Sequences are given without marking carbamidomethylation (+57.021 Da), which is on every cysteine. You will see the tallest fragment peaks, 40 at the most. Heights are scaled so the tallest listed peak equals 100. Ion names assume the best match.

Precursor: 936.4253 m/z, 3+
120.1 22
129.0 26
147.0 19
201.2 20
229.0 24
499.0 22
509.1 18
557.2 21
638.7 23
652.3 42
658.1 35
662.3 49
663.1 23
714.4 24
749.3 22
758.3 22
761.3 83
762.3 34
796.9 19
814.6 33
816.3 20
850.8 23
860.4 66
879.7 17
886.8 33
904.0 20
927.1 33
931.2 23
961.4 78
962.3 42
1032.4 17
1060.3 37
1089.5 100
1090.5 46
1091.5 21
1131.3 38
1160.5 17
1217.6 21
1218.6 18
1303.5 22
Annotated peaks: y1 +K at 147.0 | y6 at 662.3 | y7 +V at 761.3 | y8 +V at 860.4 | y9 +T at 961.4 | y10 +A at 1032.4 | y11 +G at 1089.5 | y12 +A at 1160.5 | y13 +G at 1217.6 | b2 +MP at 229.0 | b5 +PCA at 557.2 | b6 +T at 658.1 | b8 +SA at 816.3 | b9 +D at 931.2 | b10 +E at 1060.3 | b11 +A at 1131.3 | y1-H2O at 129.0 | b20-H2O++ at 850.8 | b21-H2O++ or b21-NH3++ at 879.7 | y6 iso1 at 663.1 | y7 iso1 at 762.3 | y9 iso1 at 962.3 | y11 iso1 at 1090.5 | y13 iso1 at 1218.6
Peptide: MPPCATSADEAGSGGGSGGAGATVVNNSSLK, near certain
PTMs: only the fixed ones; Precursor mass error: +1.5 ppm; Matched intensity: 69%; Bond coverage: 16 of 30; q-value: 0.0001; Order not shown by the fragments: M1-P2, P3-A5, S7-A8, G12-G18, N26-L30

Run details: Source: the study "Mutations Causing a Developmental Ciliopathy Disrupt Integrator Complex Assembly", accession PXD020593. The study's record names Drosophila melanogaster and Homo sapiens. Proteins were digested with trypsin. MS used: Orbitrap Fusion. MS2 resolution: low (0.5 m/z tolerance).